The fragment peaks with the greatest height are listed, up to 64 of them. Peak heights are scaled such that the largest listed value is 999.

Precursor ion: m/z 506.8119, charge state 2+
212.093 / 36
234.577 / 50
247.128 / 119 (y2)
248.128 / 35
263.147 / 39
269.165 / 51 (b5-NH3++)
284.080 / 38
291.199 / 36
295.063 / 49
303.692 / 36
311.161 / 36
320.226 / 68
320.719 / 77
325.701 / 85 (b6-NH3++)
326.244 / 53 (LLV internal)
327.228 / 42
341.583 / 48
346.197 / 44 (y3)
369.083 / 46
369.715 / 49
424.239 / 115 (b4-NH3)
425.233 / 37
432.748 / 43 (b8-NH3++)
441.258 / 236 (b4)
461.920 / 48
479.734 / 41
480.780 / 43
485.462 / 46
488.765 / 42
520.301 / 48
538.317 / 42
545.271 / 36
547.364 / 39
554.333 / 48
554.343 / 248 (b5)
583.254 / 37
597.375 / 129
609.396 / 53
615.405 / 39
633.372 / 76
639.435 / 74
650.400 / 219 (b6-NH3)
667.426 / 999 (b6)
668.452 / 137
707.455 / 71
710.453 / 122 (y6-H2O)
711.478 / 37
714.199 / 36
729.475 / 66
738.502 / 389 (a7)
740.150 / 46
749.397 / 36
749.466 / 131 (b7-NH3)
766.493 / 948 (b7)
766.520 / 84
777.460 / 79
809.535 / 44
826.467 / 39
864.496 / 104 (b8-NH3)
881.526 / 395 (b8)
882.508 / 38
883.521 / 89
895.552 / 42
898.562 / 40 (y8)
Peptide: NGLRLLVDL
ID confidence: 50%
Alternative assignments: NGIRILVDL (50%)
Measured neutral mass: 1011.609 Da

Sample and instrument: In terms of species, the sample is from Mus musculus. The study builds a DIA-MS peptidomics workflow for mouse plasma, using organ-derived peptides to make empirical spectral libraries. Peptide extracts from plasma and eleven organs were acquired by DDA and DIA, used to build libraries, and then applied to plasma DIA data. Conditions of this sample: material: plasma; extract: endogenous peptide extract. No protease step here; the peptides were measured undigested. Instrument | timsTOF HT.